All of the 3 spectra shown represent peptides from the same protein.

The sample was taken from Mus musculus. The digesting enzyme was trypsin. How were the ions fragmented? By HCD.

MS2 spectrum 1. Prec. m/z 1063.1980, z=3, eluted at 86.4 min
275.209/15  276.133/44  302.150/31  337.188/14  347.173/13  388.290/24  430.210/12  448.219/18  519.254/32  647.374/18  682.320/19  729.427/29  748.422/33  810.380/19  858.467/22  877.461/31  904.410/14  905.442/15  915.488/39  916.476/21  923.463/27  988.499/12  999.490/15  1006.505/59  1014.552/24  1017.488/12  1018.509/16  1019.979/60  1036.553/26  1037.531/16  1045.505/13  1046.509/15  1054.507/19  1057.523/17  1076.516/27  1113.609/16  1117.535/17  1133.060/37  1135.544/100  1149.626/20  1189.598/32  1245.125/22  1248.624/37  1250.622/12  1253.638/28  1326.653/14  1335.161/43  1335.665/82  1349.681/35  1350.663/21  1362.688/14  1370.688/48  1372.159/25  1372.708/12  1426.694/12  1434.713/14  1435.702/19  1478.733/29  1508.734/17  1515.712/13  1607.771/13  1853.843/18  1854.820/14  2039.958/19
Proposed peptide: ATFQAYQILIGKDMEETIEEETSGDLKK
Estimated confidence: 0.99
Identified fragments:
- y2, 275.209
- int(FQ), 276.133
- b3-H2O, 302.150
- int(FQA), 347.173
- y3, 388.290
- b4-H2O, 430.210
- b4, 448.219
- b5, 519.254
- y6, 647.374
- b6, 682.320
- y7, 748.422
- b7, 810.380
- y8, 877.461
- b8-H2O, 905.442
- b8, 923.463
- y9-H2O, 988.499
- y9, 1006.505
- b18-NH3++, 1018.509
- y18++, 1019.979
- b9, 1036.553
- precursor-NH3+++, 1057.523
- y19++, 1076.516
- y10-H2O, 1117.535
- y20++, 1133.060
- y10, 1135.544
- b10, 1149.626
- y21++, 1189.598
- y22-NH3++, 1245.125
- y11, 1248.624
- y22++, 1253.638
- y23-NH3++, 1326.653
- y23++, 1335.161
- y23++ M+1, 1335.665
- y12, 1349.681
- y24++, 1370.688
- y25++, 1434.713
- y13, 1478.733
- y14, 1607.771
- y16, 1853.843

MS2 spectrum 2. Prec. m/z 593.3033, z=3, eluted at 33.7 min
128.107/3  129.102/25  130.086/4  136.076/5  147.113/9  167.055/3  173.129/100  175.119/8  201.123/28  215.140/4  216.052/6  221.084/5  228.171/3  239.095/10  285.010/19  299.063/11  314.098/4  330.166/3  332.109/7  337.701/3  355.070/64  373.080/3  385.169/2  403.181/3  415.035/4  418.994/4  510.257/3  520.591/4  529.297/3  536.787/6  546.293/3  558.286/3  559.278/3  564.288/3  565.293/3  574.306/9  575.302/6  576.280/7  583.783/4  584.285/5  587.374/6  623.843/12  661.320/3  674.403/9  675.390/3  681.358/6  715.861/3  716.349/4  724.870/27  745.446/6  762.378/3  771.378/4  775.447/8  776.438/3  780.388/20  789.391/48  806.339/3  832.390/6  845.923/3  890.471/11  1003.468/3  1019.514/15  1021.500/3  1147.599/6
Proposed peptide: SLESDVKEDTSGNLRK
Estimated confidence: 0.99
Identified fragments:
- y1-H2O, 129.102
- y1-NH3, 130.086
- y1, 147.113
- a2, 173.129
- b2, 201.123
- int(VK), 228.171
- int(ESD-H2O), 314.098
- b3, 330.166
- int(ESD), 332.109
- y6++, 337.701
- y9++, 510.257
- y15+++, 564.288
- y10-H2O++, 565.293
- y10++, 574.306
- y11++, 623.843
- y6, 674.403
- y12++, 681.358
- y13-H2O++, 715.861
- y13-NH3++, 716.349
- y13++, 724.870
- y7, 775.447
- y14-H2O++, 780.388
- y14++, 789.391
- y15++, 845.923
- y8, 890.471
- b9, 1003.468
- y9, 1019.514
- y10, 1147.599

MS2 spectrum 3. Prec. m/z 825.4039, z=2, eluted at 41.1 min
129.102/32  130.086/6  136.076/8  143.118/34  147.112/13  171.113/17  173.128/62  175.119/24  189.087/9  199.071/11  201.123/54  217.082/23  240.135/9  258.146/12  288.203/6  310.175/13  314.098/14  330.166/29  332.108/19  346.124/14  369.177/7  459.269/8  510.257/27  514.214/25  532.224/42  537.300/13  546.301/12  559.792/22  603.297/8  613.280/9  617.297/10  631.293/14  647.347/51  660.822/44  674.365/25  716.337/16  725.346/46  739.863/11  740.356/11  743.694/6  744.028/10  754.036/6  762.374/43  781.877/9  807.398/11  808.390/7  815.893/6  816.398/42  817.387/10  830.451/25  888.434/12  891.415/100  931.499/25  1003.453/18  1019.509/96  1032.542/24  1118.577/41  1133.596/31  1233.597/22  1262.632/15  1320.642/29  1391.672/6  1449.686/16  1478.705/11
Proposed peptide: SLESDVKEDTSGNLR
Estimated confidence: 0.99
Identified fragments:
- a2, 173.128
- y1, 175.119
- int(TS), 189.087
- int(ES-H2O), 199.071
- b2, 201.123
- int(ES), 217.082
- int(KE-H2O), 240.135
- int(KE), 258.146
- y2, 288.203
- int(ESD-H2O), 314.098
- b3, 330.166
- int(ESD), 332.108
- int(EDT), 346.124
- y4, 459.269
- y9++, 510.257
- b5-H2O, 514.214
- b5, 532.224
- y5, 546.301
- y10++, 559.792
- a6, 603.297
- b6-H2O, 613.280
- y11++, 617.297
- b6, 631.293
- y6, 647.347
- y12++, 660.822
- y13-H2O++, 716.337
- y13++, 725.346
- y7, 762.374
- y14++, 781.877
- precursor-H2O++, 816.398
- b8, 888.434
- y8, 891.415
- b9, 1003.453
- y9, 1019.509
- y10, 1118.577
- y11, 1233.597
- y12, 1320.642
- y13, 1449.686

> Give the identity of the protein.
Annexin A13 (Anxa13, Q99JG3).

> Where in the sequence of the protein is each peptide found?
SLESDVKEDTSGNLR (136-150), SLESDVKEDTSGNLRK (136-151), ATFQAYQILIGKDMEETIEEETSGDLKK (208-235).

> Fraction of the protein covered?
Sequence coverage is 14% (44 of 317 residues).